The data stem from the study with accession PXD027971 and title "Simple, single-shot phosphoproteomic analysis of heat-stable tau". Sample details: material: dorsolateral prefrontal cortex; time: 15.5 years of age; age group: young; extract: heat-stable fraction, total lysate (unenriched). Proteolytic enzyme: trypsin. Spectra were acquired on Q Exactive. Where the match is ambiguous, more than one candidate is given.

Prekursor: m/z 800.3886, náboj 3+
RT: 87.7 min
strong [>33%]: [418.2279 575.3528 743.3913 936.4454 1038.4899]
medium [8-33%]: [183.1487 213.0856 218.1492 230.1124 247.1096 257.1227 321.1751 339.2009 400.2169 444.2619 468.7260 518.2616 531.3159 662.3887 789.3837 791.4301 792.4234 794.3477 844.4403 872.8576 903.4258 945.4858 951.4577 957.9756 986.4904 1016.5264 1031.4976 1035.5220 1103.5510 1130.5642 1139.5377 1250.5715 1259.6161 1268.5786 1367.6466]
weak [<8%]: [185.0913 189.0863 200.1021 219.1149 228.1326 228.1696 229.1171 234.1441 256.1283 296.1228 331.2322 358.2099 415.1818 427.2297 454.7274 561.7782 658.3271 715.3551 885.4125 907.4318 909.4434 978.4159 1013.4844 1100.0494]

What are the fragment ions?
185.0913	int(PS)
213.0856	int(PD)
219.1149	a(2)+
228.1696	int(VK)
229.1171	int(DI)
234.1441	y(2)+
247.1096	b(2)+
321.1751	y(3)+
400.2169	y(4)-H2O+
415.1818	int(PTTD)
418.2279	y(4)+
468.7260	b(8)++
518.2616	b(9)++
531.3159	y(5)+
561.7782	b(10)++
743.3913	y(7)+
789.3837	b(7)+
844.4403	y(8)+
936.4454	b(8)+
945.4858	y(9)+
1016.5264	y(10)+
1031.4976	b(20)-NH3++
1035.5220	b(9)+
1103.5510	y(11)+
1259.6161	y(13)-H2O+

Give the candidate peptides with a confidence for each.
* M[+15.9949]VKPTTDFVSSSSATTPDIPSSK (very likely)
* VKATGEESTQVETSC[+57.0215]ESPFLAK at M+1 (long shot)
The evidence is split between these peptides.

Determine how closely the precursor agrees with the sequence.
Calc. m/z 800.3931, error -5.6 ppm.

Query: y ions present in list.
y2, y3, y4, y5, y7, y8, y9, y10 and y11.